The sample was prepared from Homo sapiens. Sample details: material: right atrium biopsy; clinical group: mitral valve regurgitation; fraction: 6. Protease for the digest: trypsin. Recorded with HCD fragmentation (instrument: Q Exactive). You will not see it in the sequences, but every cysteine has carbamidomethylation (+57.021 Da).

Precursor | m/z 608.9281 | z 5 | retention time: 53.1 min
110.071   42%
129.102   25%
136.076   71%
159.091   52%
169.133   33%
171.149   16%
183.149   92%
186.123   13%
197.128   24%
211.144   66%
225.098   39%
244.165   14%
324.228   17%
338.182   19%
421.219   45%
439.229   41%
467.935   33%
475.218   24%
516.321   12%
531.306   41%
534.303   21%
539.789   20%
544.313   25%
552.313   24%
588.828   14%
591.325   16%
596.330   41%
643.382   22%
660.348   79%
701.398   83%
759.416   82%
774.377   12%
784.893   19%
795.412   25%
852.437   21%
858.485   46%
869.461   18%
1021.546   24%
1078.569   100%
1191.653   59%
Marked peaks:
1078.57,y9
183.15,internal-PI-CO
701.40,y12++
759.42,y6
660.35,y5
136.08,Y immonium
211.14,internal-PI
1191.65,y10
159.09,W immonium
858.49,y7
421.22,b4-H2O
110.07,H immonium
596.33,y10++
531.31,y4
439.23,b4
225.10,b2
169.13,internal-PV-CO
467.94,y12+++
544.31,internal-PIIGY
129.10,y1-H2O
795.41,b7
552.31,b5
1021.55,y8
475.22,internal-PVYD
197.13,internal-PV
643.38,internal-PIIGYV
534.30,b5-H2O
852.44,b8
539.79,y9++
338.18,b3
784.89,b15++
324.23,internal-PII
591.33,b6-H2O
588.83,b11++
244.17,y2
186.12,internal-GK
Leading candidate: HSITLGWGKPVYDGGAPIIGYVVEMRPK
Assignment confidence: 99%
Calculated monoisotopic mass: 3039.6004 Da | Error: +1.2 ppm | Matched intensity: 96% | Cleavages seen: 17 of 27 | Source protein: Titin (TTN, Q8WZ42) | Location: 19438-19465 | Observed mass: 3039.604 Da